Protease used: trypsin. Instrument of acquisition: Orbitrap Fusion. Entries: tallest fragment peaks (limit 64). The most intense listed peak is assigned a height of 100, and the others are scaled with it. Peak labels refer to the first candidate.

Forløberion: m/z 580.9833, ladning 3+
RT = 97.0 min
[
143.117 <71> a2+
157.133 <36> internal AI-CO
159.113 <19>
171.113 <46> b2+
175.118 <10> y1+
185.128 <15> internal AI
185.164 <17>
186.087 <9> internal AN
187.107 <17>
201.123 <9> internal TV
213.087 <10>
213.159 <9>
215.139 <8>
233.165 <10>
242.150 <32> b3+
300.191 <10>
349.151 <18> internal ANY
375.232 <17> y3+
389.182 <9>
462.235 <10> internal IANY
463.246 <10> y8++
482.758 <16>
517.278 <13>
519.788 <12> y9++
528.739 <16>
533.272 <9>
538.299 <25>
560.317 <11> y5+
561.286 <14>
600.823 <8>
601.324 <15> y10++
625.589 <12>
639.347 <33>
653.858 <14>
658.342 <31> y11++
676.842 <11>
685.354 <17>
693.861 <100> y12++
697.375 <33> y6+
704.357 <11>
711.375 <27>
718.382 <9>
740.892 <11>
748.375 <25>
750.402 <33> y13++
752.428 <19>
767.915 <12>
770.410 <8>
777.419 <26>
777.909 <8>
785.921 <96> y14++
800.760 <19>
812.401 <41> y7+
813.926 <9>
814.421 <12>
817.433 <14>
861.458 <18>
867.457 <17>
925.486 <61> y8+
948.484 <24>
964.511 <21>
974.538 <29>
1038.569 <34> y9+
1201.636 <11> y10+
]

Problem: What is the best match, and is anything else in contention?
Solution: AVAIANYIIDHNATVR (0.99)

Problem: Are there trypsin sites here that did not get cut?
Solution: No missed sites.